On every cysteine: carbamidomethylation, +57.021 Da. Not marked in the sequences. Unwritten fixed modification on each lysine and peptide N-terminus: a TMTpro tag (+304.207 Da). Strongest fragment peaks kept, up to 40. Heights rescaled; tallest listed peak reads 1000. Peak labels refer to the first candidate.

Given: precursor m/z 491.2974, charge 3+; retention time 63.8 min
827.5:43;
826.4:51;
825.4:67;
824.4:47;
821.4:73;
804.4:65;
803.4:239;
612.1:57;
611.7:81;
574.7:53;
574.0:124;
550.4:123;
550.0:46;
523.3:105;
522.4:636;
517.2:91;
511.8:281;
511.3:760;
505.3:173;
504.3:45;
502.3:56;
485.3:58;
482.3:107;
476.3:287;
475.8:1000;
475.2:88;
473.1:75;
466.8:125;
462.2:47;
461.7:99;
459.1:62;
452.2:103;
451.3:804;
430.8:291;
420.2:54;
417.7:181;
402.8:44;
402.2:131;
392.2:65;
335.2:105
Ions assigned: 335.2 = y3^2+ | 402.2 = b6^2+ | 451.3 = y1 | 452.2 = y1 iso1 | 466.8 = b7-H2O^2+ | 475.8 = b7^2+ | 504.3 = y2-H2O | 505.3 = b2 | 511.3 = b8^2+ | 522.4 = y2 | 523.3 = y2 iso1 | 803.4 = b6 | 804.4 = b6 iso1
Rank 1: SLPSGGFAK
Certainty: near certain
Alternative assignments: -
Chemical formula: C55[13C]14H112N12[15N]4O18
Theoretical neutral mass: 1470.8692 Da
Matched intensity: 62%
Cleavages seen: 4 of 8
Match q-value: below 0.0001
Neutral mass: 1470.870 Da
Order not fixed by the main ion series: S1-L2, P3-G6

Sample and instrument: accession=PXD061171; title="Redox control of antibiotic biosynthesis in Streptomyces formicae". Species of origin: Streptomyces formicae. Sample conditions: material: whole-cell biomass; medium: SFM agar; time: 5 days growth. The protein sample was treated with trypsin for digestion. The mass spectrometer used was Orbitrap Eclipse, with CID as the fragmentation method. Fragment masses are of low resolution, good to about 0.5 m/z.